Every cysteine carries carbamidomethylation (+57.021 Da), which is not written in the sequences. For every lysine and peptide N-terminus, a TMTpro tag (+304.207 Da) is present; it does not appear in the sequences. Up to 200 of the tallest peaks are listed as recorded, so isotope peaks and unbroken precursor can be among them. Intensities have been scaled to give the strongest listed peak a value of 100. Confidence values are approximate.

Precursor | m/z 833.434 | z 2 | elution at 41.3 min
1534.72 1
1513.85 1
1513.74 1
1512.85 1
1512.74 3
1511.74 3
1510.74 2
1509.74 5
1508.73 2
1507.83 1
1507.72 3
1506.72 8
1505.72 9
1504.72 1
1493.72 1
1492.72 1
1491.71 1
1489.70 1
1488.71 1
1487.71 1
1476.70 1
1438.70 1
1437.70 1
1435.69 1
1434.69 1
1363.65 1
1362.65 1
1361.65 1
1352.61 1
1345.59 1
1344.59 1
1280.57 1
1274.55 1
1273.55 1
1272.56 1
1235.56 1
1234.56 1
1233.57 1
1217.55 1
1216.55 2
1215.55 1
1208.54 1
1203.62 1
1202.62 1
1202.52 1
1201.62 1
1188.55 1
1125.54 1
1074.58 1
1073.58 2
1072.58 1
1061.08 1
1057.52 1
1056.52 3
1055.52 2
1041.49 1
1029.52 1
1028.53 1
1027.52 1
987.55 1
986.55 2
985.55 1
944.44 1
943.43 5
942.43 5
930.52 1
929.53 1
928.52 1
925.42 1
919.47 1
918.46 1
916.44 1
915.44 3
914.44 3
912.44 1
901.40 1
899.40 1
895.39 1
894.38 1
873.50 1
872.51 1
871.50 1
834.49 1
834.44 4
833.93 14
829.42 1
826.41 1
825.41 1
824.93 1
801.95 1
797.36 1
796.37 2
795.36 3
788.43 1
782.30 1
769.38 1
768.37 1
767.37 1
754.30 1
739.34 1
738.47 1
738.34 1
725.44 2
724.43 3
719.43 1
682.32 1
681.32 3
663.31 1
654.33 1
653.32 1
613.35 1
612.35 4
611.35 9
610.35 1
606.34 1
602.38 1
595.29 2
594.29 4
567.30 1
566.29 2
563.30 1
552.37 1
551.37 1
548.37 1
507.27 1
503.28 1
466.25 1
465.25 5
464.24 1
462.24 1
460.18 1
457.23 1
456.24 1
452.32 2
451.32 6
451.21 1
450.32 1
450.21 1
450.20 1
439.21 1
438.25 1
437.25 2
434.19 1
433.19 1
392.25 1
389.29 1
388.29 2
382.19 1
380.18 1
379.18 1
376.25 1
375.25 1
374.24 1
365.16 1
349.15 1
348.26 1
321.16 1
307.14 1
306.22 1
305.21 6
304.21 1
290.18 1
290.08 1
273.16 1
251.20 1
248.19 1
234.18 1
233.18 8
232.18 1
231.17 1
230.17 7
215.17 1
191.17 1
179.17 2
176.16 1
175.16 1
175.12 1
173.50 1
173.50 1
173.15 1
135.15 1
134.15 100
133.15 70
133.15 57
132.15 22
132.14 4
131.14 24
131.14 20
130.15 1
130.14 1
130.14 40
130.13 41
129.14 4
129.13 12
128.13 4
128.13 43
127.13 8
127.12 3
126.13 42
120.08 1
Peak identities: reporter = 134.15; reporter = 133.15; reporter = 133.15; reporter = 128.13; reporter = 126.13; reporter = 130.13; reporter = 130.14; reporter = 131.14; reporter = 132.15; reporter = 131.14; reporter = 129.13; y2 = 611.35; reporter = 127.13; y1 = 451.32; intact tag = 305.21; b6 13C = 943.43; b1 = 465.25; b6 = 942.43; y2 13C = 612.35; b2 = 594.29; reporter = 128.13; reporter = 129.14; reporter = 132.14; b5 = 795.36; a6 13C = 915.44; b7 13C = 1056.52; a6 = 914.44; y3 = 724.43; reporter = 127.12; b3 = 681.32; b7 = 1055.52; b5 13C = 796.37; a1 = 437.25; a2 = 566.29; y1 13C = 452.32; y3 13C = 725.44; b2 13C = 595.29; b1 13C = 466.25; a3 = 653.32; b4 = 738.34; y6 = 985.55; reporter = 135.15; a2 13C = 567.30; y5 = 928.52; intact tag 13C = 306.22; b6 13C2 = 944.44; b3 13C = 682.32; y4 13C = 872.51; y4 = 871.50; immonium F = 120.08; b4 13C = 739.34; y7 = 1072.58; y2 13C2 = 613.35; b8 = 1215.55; a3 13C = 654.33; reporter = 130.15; b7 13C2 = 1057.52; y8 = 1201.62; int(SGGF) = 349.15; y4 13C2 = 873.50; a7 = 1027.52; a5 = 767.37; a1 13C = 438.25; a5 13C = 768.37; a6 13C2 = 916.44; a5 13C2 = 769.38; reporter = 130.14; b3-H2O = 663.31
Plausible peptides:
1) CESGGFICK (99%)
Modifications: only the fixed ones
Chemical formula: C59[13C]14H118N14[15N]4O21S2
Matched intensity: 82%
Cleavages seen: 8 of 8
Species: Rattus norvegicus
Measured neutral mass: 1664.853 Da

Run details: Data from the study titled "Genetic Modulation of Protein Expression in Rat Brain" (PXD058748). organism=Rattus norvegicus. Experimental condition: material: whole brain. Peptides were produced with trypsin as the protease. The spectra come from Orbitrap Fusion, and fragmentation was by HCD.